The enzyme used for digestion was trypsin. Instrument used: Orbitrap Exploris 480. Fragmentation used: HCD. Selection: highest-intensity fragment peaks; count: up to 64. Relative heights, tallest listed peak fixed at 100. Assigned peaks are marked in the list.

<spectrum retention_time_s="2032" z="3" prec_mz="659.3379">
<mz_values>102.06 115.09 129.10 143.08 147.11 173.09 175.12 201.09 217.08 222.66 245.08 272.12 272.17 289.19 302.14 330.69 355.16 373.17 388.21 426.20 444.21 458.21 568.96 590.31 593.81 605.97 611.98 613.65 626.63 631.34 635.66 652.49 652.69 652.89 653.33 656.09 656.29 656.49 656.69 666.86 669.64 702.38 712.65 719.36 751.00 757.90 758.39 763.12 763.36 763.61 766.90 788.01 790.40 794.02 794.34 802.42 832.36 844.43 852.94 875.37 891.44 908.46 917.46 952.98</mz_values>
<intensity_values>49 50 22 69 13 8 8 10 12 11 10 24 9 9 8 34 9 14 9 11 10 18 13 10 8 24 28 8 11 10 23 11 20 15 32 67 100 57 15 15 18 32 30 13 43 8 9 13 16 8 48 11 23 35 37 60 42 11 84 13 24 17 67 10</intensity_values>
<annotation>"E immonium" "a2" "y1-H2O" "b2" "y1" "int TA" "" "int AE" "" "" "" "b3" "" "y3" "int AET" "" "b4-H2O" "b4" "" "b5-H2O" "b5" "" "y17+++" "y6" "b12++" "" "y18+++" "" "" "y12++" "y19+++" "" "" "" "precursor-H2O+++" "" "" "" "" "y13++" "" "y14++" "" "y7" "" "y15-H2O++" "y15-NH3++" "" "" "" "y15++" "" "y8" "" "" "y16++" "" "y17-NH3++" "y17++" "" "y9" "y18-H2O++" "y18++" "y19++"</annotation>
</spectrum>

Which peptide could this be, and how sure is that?
AAETAEAAKNKTAETAEAAK
Reliability: 99%